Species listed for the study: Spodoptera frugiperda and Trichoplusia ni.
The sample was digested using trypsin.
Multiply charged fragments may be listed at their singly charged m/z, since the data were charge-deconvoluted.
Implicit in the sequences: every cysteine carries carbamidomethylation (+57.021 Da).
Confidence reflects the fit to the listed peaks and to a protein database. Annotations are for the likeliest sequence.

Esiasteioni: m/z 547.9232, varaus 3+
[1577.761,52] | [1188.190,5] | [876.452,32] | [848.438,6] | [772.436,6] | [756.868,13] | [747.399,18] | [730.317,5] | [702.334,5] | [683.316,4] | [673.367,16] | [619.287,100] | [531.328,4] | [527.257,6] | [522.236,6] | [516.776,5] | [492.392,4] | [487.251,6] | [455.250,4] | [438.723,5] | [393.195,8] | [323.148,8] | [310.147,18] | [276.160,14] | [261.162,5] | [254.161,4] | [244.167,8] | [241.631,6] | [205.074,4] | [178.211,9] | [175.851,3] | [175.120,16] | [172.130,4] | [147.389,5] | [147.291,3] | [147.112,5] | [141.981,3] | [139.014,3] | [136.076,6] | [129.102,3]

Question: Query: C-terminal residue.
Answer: Arginine, i.e. R.

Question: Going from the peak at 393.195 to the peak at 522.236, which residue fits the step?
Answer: The spacing of 129.041 matches glutamate (E), whose residue mass is 129.043.

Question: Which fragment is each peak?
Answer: 175.120 is y1 +R | 393.195 is y3 +SM | 522.236 is y4 +E | 619.287 is y5 +P | 310.147 is y5++ | 241.631 is b4++ | 747.399 is b7 +PPA | 876.452 is b8 +E | 438.723 is b8++ | 254.161 is internal PR

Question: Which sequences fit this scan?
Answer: MPRPPPAEM(ox)PESMR - 99%

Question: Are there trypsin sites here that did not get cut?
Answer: No.